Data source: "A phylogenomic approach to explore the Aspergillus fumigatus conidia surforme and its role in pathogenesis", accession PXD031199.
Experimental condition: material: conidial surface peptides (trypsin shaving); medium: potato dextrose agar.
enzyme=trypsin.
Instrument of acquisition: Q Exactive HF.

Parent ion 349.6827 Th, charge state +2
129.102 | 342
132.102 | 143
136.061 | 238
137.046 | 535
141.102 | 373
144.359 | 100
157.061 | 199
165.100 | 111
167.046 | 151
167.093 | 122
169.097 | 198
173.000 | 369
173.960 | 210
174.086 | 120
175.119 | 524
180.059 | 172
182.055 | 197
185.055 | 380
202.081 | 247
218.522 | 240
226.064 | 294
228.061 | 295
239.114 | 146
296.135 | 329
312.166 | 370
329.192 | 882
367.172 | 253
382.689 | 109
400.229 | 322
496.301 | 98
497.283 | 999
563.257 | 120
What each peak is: 175.12 y1, 329.19 y3, 400.23 y4, 497.28 y5, 202.08 b2, 312.17 y3-NH3, 185.06 b2-NH3, 174.09 a2, 141.10 internal PA-CO, 169.10 internal PA
Assignment: SNPAPGR
Confidence: probable
Modifications: none | Share of listed intensity explained: 48% | Bond coverage: 4 of 6 | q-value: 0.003 | Precursor neutral mass: 697.351 Da